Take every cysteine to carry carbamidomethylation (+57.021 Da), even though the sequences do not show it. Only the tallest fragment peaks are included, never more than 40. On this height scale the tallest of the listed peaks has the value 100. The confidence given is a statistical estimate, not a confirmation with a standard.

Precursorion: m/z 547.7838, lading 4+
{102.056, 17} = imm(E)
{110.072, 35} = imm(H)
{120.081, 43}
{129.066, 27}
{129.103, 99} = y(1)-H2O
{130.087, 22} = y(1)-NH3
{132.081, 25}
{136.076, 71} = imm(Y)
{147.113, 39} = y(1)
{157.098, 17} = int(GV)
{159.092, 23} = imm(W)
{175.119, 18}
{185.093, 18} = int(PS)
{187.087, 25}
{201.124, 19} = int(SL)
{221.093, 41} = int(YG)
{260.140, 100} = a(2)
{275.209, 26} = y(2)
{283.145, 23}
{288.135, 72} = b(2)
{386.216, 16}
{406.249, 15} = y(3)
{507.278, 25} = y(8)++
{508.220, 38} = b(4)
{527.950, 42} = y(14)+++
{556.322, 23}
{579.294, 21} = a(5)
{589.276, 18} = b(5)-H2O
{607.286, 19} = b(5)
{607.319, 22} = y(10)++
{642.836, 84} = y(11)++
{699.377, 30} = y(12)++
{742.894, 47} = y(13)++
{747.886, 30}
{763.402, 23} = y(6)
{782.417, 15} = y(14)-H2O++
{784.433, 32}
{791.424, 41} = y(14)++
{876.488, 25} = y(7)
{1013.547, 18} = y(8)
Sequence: TWYGVPSLAAEHLEEVMKK
Probability correct: 99%
Alternatives: none
Modified residues: none | Backbone bonds with an ion: 13 of 18 | Neutral mass: 2187.106 Da | Residues the ladder does not order: T1-W2, Y3-G4, A10-E11, E14-V16

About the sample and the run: The material is from Homo sapiens. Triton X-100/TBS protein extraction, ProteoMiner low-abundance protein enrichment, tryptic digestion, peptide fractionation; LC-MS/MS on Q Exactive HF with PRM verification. Sample details: material: bladder tissue; method: LC-MS/MS, Q Exactive HF. Enzyme used for proteolysis: trypsin. Fragmentation type: HCD.